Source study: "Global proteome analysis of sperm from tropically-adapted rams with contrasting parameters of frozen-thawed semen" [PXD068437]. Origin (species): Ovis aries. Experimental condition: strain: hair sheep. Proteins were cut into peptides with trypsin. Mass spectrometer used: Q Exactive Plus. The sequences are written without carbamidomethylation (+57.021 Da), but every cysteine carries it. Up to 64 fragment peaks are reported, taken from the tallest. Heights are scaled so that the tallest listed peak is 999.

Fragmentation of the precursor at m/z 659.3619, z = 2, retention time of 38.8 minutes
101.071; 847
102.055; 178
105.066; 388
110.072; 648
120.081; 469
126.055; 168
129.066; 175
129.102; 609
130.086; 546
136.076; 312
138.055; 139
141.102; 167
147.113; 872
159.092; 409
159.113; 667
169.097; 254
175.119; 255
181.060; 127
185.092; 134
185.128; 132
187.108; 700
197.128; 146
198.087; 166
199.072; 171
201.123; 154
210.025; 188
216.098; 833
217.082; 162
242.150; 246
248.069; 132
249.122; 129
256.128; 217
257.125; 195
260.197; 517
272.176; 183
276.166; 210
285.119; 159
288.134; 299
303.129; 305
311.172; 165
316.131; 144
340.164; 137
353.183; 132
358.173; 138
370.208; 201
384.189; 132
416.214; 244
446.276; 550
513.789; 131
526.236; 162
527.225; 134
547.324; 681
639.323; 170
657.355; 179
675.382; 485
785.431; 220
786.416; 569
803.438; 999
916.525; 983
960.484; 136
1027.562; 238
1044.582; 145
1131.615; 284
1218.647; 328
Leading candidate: VSSQLQQTWIK
Conf.: high
PTMs: none
Formula: C59H96N16O18
Theoretical neutral mass: 1316.7089 Da
Mass error: +0.3 ppm
Backbone bonds with an ion: 10 of 10
From protein: TAFII28-like protein domain-containing protein (JEQ12_007955, A0A836CTE0)
Protein positions: 73-83
Species: Ovis aries
Order not shown by the fragments: none
What each peak is: y1 (147.113); y2 (260.197); y3 (446.276); y4 (547.324); y5 (675.382); y6 (803.438); y7 (916.525); y8 (1044.582); y9 (1131.615); y10 (1218.647); b2 (187.108); y1-H2O (129.102); y1-NH3 (130.086); y6-H2O (785.431); y6-NH3 (786.416); y8-NH3 (1027.562); y8-H2O++ (513.789); b2-H2O (169.097); b3-H2O (256.128); b4-H2O (384.189); a2 (159.113); internal-SQ-H2O (198.087); internal-SQ (216.098); internal-QL (242.150); internal-QQ (257.125); internal-SSQ-H2O (285.119); internal-TW (288.134); internal-SSQ (303.129); internal-QQT-H2O (340.164); internal-QQT (358.173); internal-QLQ (370.208); internal-SSQL (416.214); imm. Q (101.071); imm. W (159.092)